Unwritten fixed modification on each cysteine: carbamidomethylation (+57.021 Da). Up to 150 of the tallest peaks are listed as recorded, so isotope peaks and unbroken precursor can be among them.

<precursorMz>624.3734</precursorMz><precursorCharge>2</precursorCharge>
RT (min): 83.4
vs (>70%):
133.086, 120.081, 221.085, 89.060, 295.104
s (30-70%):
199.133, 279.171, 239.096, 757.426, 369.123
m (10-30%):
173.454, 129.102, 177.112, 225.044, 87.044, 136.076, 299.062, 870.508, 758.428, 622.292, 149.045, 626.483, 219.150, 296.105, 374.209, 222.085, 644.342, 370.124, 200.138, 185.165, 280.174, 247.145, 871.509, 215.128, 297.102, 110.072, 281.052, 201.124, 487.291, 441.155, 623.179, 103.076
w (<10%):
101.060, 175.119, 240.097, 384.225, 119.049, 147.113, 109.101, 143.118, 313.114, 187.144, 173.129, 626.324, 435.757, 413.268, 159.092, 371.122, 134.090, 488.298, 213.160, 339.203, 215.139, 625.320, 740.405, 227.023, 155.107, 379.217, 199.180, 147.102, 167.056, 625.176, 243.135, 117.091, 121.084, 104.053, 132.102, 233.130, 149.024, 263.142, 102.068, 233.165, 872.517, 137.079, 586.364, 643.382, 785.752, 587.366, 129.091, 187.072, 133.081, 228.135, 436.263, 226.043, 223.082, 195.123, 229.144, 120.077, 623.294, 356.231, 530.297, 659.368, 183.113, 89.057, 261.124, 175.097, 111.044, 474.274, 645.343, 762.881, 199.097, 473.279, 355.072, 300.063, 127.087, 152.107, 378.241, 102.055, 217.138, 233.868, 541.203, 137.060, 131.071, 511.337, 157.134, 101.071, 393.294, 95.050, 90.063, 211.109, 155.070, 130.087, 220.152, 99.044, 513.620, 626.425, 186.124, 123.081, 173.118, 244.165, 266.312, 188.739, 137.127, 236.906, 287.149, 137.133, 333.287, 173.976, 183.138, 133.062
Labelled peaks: 132.102 y1, 279.171 y2, 378.241 y3, 228.135 b2, 384.225 b4, 644.342 b6, 757.426 b7, 870.508 b8, 211.109 b2-NH3, 740.405 b7-NH3, 101.071 a1, 356.231 a4, 120.081 imm F, 136.076 imm Y, 121.084 imm F 13C, 137.079 imm Y 13C, 280.174 y2 13C, 645.343 b6 13C, 758.428 b7 13C, 871.509 b8 13C, 872.517 b8 13C2
Leading candidate: QVGVPYIIVFL (0.80)
Neutral mass: 1246.732 Da

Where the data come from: Conditions of this sample: organism: mouse cecal microbiota; treatment: 100% U-13C glucose labelling; medium: deoxygenated M9 medium with 0.3 g/L sodium thioglycolate; setting: anaerobic incubation. Digestion of the proteins employed trypsin. Fragment spectra were generated by HCD and measured on Orbitrap Fusion Lumos.